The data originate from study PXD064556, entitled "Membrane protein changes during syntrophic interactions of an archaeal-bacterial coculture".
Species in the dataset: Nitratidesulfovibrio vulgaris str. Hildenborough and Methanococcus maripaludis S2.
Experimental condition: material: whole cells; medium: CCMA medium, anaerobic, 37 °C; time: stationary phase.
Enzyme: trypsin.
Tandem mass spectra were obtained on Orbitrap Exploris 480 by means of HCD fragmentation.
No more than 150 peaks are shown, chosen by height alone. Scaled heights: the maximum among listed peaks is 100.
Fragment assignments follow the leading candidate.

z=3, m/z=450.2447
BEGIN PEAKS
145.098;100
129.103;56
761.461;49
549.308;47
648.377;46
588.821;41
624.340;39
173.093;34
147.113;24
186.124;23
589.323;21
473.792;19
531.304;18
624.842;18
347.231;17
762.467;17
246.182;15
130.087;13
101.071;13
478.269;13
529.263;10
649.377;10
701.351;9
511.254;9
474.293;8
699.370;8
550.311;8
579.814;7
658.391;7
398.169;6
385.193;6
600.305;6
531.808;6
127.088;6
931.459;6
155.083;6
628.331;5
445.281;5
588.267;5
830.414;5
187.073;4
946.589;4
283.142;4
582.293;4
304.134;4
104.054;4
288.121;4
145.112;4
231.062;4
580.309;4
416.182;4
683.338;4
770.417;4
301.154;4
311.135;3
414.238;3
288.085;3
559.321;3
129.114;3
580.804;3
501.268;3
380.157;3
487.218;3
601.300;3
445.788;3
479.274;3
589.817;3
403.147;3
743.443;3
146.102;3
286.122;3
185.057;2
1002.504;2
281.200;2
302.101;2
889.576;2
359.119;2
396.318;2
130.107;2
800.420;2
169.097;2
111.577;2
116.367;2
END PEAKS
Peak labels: 147.113 [y(1)], 246.182 [y(2)], 347.231 [y(3)], 478.269 [y(4)], 549.308 [y(5)], 648.377 [y(6)], 761.461 [y(7)], 445.281 [y(8)^2], 946.589 [y(9)], 473.792 [y(9)^2], 531.304 [y(10)^2], 588.821 [y(11)^2], 624.340 [y(12)^2], 173.093 [b(2)], 288.121 [b(3)], 403.147 [b(4)], 588.267 [b(6)], 701.351 [b(7)], 800.420 [b(8)], 1002.504 [b(10)], 129.103 [y(1)-H2O], 130.087 [y(1)-NH3], 743.443 [y(7)-H2O], 579.814 [y(11)-H2O^2], 155.083 [b(2)-H2O], 286.122 [b(6)-NH3^2], 683.338 [b(7)-H2O], 145.098 [a(2)], 186.124 [internal-GK], 187.073 [internal-AD], 231.062 [internal-DD], 288.085 [internal-DDG], 301.154 [internal-DGK], 302.101 [internal-ADD], 304.134 [internal-AMT], 359.119 [internal-ADDG], 414.238 [internal-DGKL], 416.182 [internal-DDGK], 104.054 [imm(M)], 130.107 [y(1)-H2O M+1], 146.102 [a(2) M+1], 474.293 [y(9)^2 M+1], 479.274 [y(4) M+1], 531.808 [y(10)^2 M+1], 550.311 [y(5) M+1], 589.323 [y(11)^2 M+1], 624.842 [y(12)^2 M+1], 649.377 [y(6) M+1], 762.467 [y(7) M+1]
Proposed peptides:
* TADDGKLVAMTVK (0.99)
Mods: none
Intensity explained: 83%
Backbone bonds with an ion: 12 of 12
Source protein: Co-chaperonin GroES (groES, Q72AL5)
Neutral mass: 1347.712 Da
Residues whose order the peaks leave open: none